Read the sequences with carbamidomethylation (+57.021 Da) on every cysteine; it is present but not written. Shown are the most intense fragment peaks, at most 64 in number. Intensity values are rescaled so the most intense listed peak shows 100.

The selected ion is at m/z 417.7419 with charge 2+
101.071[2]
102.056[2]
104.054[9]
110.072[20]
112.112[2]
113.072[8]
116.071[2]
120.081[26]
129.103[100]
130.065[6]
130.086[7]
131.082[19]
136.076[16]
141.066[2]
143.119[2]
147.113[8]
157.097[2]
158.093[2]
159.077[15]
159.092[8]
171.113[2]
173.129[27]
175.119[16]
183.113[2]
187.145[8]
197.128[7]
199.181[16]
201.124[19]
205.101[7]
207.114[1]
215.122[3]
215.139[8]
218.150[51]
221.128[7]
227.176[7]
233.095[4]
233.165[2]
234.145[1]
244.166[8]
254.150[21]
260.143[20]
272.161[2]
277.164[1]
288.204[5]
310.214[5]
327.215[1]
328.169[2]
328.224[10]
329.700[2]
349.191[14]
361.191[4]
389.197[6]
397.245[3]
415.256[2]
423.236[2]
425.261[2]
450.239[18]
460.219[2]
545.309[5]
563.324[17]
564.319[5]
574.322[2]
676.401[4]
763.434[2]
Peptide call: ASLLTMKA
Chance of being right: 0.99
Molecular formula: C36H67N9O11S | Theoretical neutral mass: 833.4681 Da | Precursor error: +1.4 ppm | Matched intensity: 38% | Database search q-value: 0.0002 | Protein: Small ribosomal subunit protein mS29 (rsm23, Q7SD06) | Order not shown by the fragments: K7-A8
Labelled peaks: 104.05 = imm. M, 131.08 = a2+, 141.07 = b2-H2O+, 159.08 = b2+, 201.12 = y2-NH3+, 218.15 = y2+, 244.17 = a3+, 254.15 = b3-H2O+, 272.16 = b3+, 310.21 = internal LLT-H2O, 328.22 = internal LLT, 329.70 = y6-H2O++, 349.19 = y3+, 361.19 = internal TMK, 415.26 = internal SLLT, 450.24 = y4+, 545.31 = y5-H2O+, 563.32 = y5+, 676.40 = y6+, 763.43 = y7+

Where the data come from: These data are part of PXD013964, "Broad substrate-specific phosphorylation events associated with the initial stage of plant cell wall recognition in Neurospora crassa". Species: Neurospora crassa. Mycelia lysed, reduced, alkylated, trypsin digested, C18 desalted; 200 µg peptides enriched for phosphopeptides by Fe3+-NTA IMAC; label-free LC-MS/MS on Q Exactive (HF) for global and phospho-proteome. The digestion used trypsin.